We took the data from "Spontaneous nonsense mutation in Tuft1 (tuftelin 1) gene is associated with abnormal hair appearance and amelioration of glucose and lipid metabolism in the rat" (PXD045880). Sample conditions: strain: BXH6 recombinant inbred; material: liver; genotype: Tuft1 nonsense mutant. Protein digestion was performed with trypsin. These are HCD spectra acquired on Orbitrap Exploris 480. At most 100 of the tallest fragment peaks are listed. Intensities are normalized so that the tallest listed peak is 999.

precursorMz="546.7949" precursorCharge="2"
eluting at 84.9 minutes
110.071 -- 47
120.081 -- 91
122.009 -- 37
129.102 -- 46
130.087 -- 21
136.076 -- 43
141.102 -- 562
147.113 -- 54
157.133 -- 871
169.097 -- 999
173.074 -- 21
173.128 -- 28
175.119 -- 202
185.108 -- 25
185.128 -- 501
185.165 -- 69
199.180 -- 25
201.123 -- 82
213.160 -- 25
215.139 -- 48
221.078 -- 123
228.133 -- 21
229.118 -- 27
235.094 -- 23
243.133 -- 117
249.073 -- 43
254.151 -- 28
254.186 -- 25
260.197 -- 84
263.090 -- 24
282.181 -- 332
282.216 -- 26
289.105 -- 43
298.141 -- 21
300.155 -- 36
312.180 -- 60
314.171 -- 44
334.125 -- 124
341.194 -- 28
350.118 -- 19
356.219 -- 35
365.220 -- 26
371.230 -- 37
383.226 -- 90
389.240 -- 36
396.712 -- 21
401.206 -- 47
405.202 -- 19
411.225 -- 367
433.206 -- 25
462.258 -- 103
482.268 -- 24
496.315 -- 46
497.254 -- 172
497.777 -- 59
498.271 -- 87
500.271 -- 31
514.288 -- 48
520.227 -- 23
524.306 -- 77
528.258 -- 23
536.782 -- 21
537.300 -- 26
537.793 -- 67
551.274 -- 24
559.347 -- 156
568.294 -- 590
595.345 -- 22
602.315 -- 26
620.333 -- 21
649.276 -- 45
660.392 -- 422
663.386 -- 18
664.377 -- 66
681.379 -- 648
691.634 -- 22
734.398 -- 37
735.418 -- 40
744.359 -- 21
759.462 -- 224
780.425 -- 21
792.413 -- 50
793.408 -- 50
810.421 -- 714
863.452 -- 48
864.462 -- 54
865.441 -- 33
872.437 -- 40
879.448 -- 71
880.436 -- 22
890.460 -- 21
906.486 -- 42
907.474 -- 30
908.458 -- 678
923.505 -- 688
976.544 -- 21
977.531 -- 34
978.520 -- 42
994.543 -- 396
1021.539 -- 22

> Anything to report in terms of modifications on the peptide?
Yes, methylthio (MMTS) blocking on C3.

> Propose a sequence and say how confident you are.
ALC(+45.99)VTGLELK, confident

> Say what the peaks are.
147.113 y1; 260.197 y2; 389.240 y3; 559.347 y5; 660.392 y6; 759.462 y7; 908.458 y8; 1021.539 y9; 185.128 b2; 334.125 b3; 129.102 y1-H2O; 130.087 y1-NH3; 371.230 y3-H2O; 157.133 a2; 537.793 precursor-H2O^2+; 300.155 GLE internal; 350.118 C(+45.99)VT internal; 356.219 LEL internal; 401.206 TGLE internal

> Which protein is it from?
Alpha-1,3-glucosyltransferase (Alg8, E9PT91), residues 365 to 374.

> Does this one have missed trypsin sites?
None.

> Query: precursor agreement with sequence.
Expected m/z 546.7932; deviation +3.1 ppm.

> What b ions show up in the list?
b2 and b3.